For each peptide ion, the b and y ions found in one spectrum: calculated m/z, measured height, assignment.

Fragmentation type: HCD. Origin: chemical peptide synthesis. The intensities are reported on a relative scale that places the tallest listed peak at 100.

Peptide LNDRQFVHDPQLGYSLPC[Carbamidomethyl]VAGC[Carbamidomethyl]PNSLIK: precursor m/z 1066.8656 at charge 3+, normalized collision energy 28
Peak: 147.1128 / 7 y1
Peak: 260.1969 / 7 y2
Peak: 373.2809 / 4 y3
Peak: 460.3130 / 4 y4
Peak: 499.2623 / 5 b4
Peak: 563.2755 / 39 b9^2+
Peak: 611.8018 / 11 b10^2+
Peak: 658.3285 / 18 y12^2+
Peak: 671.4086 / 31 y6
Peak: 675.8311 / 55 b11^2+
Peak: 732.3731 / 26 b12^2+
Peak: 760.8839 / 31 b13^2+
Peak: 774.3893 / 9 b6
Peak: 831.4393 / 6 y7
Peak: 842.4155 / 24 b14^2+
Peak: 873.4577 / 28 b7
Peak: 885.9315 / 27 b15^2+
Peak: 888.4608 / 24 y8
Peak: 942.4736 / 17 b16^2+
Peak: 959.4979 / 29 y9
Peak: 1010.5167 / 24 b8
Peak: 1037.5266 / 8 y19^2+
Peak: 1125.5436 / 92 b9
Peak: 1184.5787 / 5 b21^2+
Peak: 1218.5969 / 9 y11
Peak: 1264.5941 / 5 b22^2+
Peak: 1315.6497 / 100 y12
Peak: 1350.6549 / 5 b11
Peak: 1350.6672 / 5 y24^2+
Peak: 1428.7178 / 8 y25^2+
Peak: 1428.7338 / 8 y13
Peak: 1515.7657 / 9 y14
Peak: 1735.8506 / 8 y16
Peak: 1883.9398 / 5 b16

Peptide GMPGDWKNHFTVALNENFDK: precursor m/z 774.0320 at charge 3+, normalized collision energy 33
Peak: 147.1128 / 64 y1
Peak: 189.0692 / 27 b2
Peak: 262.1397 / 25 y2
Peak: 409.2082 / 27 y3
Peak: 523.2511 / 34 y4
Peak: 652.2937 / 27 y5
Peak: 766.3366 / 63 y6
Peak: 879.4207 / 52 y7
Peak: 950.4578 / 100 y8
Peak: 1017.9871 / 29 y17^2+
Peak: 1049.5262 / 60 y9
Peak: 1066.5134 / 62 y18^2+
Peak: 1150.5739 / 68 y10

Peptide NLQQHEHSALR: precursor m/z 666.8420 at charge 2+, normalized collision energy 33
Peak: 175.1190 / 54 y1
Peak: 228.1343 / 46 b2
Peak: 288.2030 / 10 y2
Peak: 356.1928 / 28 b3
Peak: 359.2401 / 16 y3
Peak: 425.2199 / 21 y7^2+
Peak: 446.2722 / 36 y4
Peak: 484.2514 / 11 b4
Peak: 489.2492 / 7 y8^2+
Peak: 553.2785 / 29 y9^2+
Peak: 583.3311 / 71 y5
Peak: 609.8206 / 36 y10^2+
Peak: 621.3104 / 21 b5
Peak: 712.3737 / 62 y6
Peak: 750.3529 / 19 b6
Peak: 849.4326 / 100 y7
Peak: 887.4119 / 15 b7
Peak: 974.4438 / 5 b8
Peak: 977.4911 / 71 y8
Peak: 1045.4810 / 4 b9
Peak: 1105.5497 / 51 y9
Peak: 1158.5651 / 8 b10

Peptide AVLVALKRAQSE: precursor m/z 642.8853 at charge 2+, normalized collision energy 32
Peak: 148.0604 / 2 y1
Peak: 171.1128 / 39 b2
Peak: 235.0925 / 5 y2
Peak: 284.1969 / 61 b3
Peak: 359.6957 / 1 y6^2+
Peak: 363.1510 / 1 y3
Peak: 383.2653 / 13 b4
Peak: 416.2378 / 3 y7^2+
Peak: 426.2949 / 3 b8^2+
Peak: 451.7563 / 21 y8^2+
Peak: 454.3024 / 10 b5
Peak: 461.8135 / 1 b9^2+
Peak: 501.2906 / 36 y9^2+
Peak: 525.8428 / 3 b10^2+
Peak: 557.8326 / 62 y10^2+
Peak: 567.3865 / 2 b6
Peak: 569.3588 / 2 b11^2+
Peak: 590.2892 / 17 y5
Peak: 607.3668 / 9 y11^2+
Peak: 718.3842 / 32 y6
Peak: 831.4683 / 37 y7
Peak: 851.5825 / 3 b8
Peak: 902.5054 / 100 y8
Peak: 922.6196 / 2 b9
Peak: 1001.5738 / 46 y9
Peak: 1050.6782 / 2 b10
Peak: 1114.6578 / 23 y10